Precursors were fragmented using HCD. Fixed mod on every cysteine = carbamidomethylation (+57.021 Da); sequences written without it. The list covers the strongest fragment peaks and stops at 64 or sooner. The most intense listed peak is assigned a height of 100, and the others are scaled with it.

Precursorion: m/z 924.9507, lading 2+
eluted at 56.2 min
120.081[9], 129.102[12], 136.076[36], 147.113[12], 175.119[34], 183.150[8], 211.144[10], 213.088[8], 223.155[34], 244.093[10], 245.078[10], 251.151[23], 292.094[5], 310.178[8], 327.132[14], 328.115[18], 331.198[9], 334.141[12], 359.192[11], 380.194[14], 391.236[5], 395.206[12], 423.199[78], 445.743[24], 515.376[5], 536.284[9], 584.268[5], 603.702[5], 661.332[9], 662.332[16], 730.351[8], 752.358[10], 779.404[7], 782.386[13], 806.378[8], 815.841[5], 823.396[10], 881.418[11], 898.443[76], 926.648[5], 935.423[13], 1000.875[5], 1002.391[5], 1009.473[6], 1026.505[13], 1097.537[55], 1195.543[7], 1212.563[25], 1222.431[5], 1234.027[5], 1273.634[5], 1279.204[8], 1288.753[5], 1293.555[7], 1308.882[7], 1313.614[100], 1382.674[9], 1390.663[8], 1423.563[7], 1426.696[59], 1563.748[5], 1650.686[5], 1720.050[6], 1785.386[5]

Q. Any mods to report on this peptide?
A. The answer is yes: carbamylation on the N-terminus.

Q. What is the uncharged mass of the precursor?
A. A neutral mass of 1847.887 Da follows from (m/z − 1.00728) × 2.

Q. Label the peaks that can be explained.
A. y12 1313.61, b3 423.20, y8 898.44, y13 1426.70, y10 1097.54, immonium Y 136.08, internal LH-CO 223.16, y1 175.12, y11 1212.56, internal LH 251.15, y9 1026.51, y14^2 782.39, a3 395.21, y8-NH3 881.42, b7 823.40, b6 752.36, b4 536.28, immonium F 120.08, y6 730.35, y11-NH3 1195.54, y9-NH3 1009.47, y14 1563.75

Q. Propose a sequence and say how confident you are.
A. [Carbamyl]-ELHITDAQPAFTGSYR
Posterior probability: 99%

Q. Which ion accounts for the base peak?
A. Assignment for m/z 1313.614: y12, i.e. the last 12 residues (TDAQPAFTGSYR), charge 1+.

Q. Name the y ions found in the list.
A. y1, y6, y8, y9, y10, y11, y12, y13 and y14.